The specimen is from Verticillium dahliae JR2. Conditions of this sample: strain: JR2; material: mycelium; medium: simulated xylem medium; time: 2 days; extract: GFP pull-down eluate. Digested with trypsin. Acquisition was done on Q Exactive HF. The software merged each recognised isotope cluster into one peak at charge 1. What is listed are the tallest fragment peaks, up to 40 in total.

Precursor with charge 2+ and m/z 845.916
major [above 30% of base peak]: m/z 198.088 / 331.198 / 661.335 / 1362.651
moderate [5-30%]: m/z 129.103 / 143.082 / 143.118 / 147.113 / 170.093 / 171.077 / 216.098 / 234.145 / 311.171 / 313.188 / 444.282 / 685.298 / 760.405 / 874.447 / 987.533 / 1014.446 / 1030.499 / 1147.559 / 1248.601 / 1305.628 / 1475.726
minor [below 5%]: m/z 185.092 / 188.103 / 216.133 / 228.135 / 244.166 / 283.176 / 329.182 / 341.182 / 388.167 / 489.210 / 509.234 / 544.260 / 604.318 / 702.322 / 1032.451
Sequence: [+57.0215]-GTLGGTC[+57.0215]LNVGC[+57.0215]IPSK
Estimated probability: 55%
Precursor neutral mass: 1689.817 Da
Interpreted peaks: y1-H2O at 129.10; y1 at 147.11; internal-PS at 185.09; a2 at 188.10; b2-H2O at 198.09; b2 at 216.10; y2-H2O at 216.13; internal-LN at 228.14; y2 at 234.15; b3-H2O at 311.17; y3-H2O at 313.19; b3 at 329.18; y3 at 331.20; internal-C[+57.0215]LN at 388.17; y4 at 444.28; internal-TC[+57.0215]LN at 489.21; y5 at 604.32; y6 at 661.34; y7 at 760.41; y8 at 874.45; y9 at 987.53; b10 at 1030.50; y10 at 1147.56; y11 at 1248.60; y12 at 1305.63; y13 at 1362.65; y14 at 1475.73